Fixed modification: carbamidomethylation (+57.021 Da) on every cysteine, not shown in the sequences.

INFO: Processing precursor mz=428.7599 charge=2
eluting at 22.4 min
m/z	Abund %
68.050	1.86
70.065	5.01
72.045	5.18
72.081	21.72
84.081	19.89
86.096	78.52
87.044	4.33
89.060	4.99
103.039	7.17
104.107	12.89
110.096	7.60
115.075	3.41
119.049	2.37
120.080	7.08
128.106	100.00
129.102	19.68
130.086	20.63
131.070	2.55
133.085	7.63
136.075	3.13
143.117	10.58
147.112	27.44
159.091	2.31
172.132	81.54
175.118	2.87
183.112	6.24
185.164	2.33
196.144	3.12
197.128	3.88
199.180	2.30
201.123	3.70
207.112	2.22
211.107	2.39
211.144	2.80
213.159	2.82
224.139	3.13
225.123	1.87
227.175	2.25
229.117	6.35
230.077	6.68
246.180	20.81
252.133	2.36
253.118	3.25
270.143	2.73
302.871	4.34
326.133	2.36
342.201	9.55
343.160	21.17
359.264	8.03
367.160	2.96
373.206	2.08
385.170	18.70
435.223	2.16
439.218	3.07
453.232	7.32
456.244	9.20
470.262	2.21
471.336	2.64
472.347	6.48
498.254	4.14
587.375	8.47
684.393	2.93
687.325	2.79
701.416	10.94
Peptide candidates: {"[Acetyl]-LNDLLVK": "90%"}
Calculated mass: 855.5066 Da; Error: -1.5 ppm; Matched intensity: 67%; Cleavages seen: 6 of 6; Stretches of unproven order: none
Annotated peaks:
y1: 147.112
y2: 246.180
y3: 359.264
y4: 472.347
y5: 587.375
y6: 701.416
b2: 270.143
b3: 385.170
b4: 498.254
y1-H2O: 129.102
y1-NH3: 130.086
y6-NH3: 684.393
b2-H2O: 252.133
b2-NH3: 253.118
b3-H2O: 367.160
a1: 128.106
a4: 470.262
int LV-CO: 185.164
int LL-CO: 199.180
int DL-CO: 201.123
int LV: 213.159
int LL: 227.175
int DL: 229.117
int ND: 230.077
int DLL: 342.201
int NDL: 343.160
int NDLL: 456.244
immonium V: 72.081
immonium K-NH3: 84.081
immonium L/I: 86.096

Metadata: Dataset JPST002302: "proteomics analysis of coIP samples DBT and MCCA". Taxonomy: Mus musculus. Sample details: genotype: wild type; treatment: anti-DBT antibody pull-down. Cleavage enzyme: trypsin. Tandem mass spectra were obtained on Q Exactive by means of HCD fragmentation.